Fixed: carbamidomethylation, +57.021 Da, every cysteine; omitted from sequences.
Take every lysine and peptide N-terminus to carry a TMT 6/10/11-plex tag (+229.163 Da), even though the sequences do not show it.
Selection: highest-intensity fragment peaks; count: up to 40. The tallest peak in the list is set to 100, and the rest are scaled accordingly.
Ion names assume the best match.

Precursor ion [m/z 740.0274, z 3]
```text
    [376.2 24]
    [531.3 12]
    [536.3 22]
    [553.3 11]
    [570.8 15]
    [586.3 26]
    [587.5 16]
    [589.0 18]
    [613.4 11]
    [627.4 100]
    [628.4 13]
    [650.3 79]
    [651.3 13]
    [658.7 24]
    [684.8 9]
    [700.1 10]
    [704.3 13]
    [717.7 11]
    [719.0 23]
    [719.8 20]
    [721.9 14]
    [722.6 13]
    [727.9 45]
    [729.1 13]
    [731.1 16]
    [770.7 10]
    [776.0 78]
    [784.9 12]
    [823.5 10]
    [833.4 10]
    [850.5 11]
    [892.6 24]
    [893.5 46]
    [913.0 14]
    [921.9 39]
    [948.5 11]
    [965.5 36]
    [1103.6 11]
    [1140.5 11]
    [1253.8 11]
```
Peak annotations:
m/z 376.2: y1 +K
m/z 536.3: y2 +C
m/z 650.3: y3 +N
m/z 850.5: y5 +SI
m/z 965.5: y6 +D
m/z 770.7: y11(2+)
m/z 531.3: b3 +EAT
m/z 1140.5: b8
m/z 570.8: b8(2+)
m/z 627.4: b9(2+) +I
m/z 684.8: b10(2+) +D
m/z 784.9: b12(2+) +SI
m/z 921.9: b14(2+) +NC
m/z 948.5: y6-17
m/z 776.0: b12-18(2+)
m/z 913.0: b14-18(2+)
m/z 651.3: y3 isotope
Candidates:
* EATFCMGNIDSINCK (confidence 99%)
Mods: only the fixed ones; Formula: C87[13C]8H154N22[15N]2O30S3; Precursor mass error: -1.4 ppm; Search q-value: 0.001; Protein: Serpin B5 (SERPINB5, P36952); Precursor neutral mass: 2217.060 Da; Residues the ladder does not order: E1-T3, C5-N8, S11-I12

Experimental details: The origin of the sample is Homo sapiens. The sample: fraction: 5. The digestion used trypsin. The instrument was Orbitrap Fusion Lumos, and the fragmentation method was CID. Fragments were measured at unit resolution, so match them within 0.5 m/z.